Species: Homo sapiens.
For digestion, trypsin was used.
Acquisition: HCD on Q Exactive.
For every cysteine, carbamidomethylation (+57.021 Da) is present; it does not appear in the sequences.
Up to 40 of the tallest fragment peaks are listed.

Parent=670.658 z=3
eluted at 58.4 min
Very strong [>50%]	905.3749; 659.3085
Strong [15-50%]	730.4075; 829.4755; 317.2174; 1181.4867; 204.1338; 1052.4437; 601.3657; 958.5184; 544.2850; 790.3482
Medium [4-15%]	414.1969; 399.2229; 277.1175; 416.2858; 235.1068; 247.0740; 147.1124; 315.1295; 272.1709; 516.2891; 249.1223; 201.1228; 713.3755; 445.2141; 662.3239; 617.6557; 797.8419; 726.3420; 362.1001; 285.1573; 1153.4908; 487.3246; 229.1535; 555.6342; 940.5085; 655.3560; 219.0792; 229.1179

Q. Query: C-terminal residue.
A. Lysine (K).

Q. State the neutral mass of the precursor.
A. Applying (m/z − 1.00728) × 3 yields 2008.952 Da.

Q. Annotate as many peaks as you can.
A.
905.37	b_8
659.31	b_6
730.41	y_7
829.48	y_8
317.22	y_3
1181.49	b_10
204.13	y_2
1052.44	b_9
601.37	y_6
958.52	y_9
544.29	b_5
790.35	b_7
414.20	internal VENA
277.12	internal FE
416.29	y_4
247.07	internal DM
147.11	y_1
315.13	internal ENA
516.29	a_5
249.12	internal FE-CO
201.12	internal EV-CO
713.38	y_7-NH3
445.21	b_4
797.84	b_14²⁺
362.10	internal DMD
285.16	internal NAV
1153.49	a_10
487.32	y_5
940.51	y_9-H2O
219.08	internal DM-CO
229.12	internal EV

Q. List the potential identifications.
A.
  SRSNVDMDFEVENAVLGK - 99%

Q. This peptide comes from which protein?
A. Coagulation factor XIII A chain (F13A1, P00488), residues 515 to 532.

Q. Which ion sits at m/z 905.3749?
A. m/z 905.3749 corresponds to b_8, i.e. the first 8 residues (SRSNVDMD), charge 1+.

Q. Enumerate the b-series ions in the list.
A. b4, b5, b6, b7, b8, b9, b10 and b14.